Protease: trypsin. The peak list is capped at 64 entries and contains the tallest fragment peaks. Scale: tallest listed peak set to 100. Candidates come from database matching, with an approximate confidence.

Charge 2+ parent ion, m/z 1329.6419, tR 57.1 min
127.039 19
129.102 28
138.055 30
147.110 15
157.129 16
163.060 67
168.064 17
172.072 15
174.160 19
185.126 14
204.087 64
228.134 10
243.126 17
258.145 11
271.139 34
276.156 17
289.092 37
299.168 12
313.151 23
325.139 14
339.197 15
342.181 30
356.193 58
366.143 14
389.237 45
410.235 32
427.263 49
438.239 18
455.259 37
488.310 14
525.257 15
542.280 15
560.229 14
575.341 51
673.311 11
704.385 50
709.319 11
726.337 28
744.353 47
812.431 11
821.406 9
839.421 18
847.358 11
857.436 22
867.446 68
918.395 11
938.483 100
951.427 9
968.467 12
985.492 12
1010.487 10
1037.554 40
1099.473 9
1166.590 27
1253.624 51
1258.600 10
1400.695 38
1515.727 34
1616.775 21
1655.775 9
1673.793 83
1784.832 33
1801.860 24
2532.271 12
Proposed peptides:
  ALNGVSSDIQGTDFSEVAYESVLEK: 99%
Modified residues: none | Precursor error: -0.6 ppm | Cleavages seen: 20 of 24 | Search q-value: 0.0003 | Residues whose order the peaks leave open: A1-L2, S6-D8, E24-K25
Fragment ions: {"y_1-H2O": 129.102, "int NG": 172.072, "b_2": 185.126, "int LN": 228.134, "y_2-H2O": 258.145, "int NGV": 271.139, "y_2": 276.156, "b_3": 299.168, "b_4": 356.193, "y_3": 389.237, "b_5-NH3": 438.239, "b_5": 455.259, "y_4": 488.310, "y_5": 575.341, "y_6": 704.385, "b_8-H2O": 726.337, "b_8": 744.353, "b_9-H2O": 839.421, "b_9": 857.436, "y_7": 867.446, "y_8": 938.483, "b_10-NH3": 968.467, "b_10": 985.492, "y_9": 1037.554, "y_10": 1166.590, "y_11": 1253.624, "b_13": 1258.600, "y_12": 1400.695, "y_13": 1515.727, "y_14": 1616.775, "y_15-H2O": 1655.775, "y_15": 1673.793, "y_16-NH3": 1784.832, "y_16": 1801.860}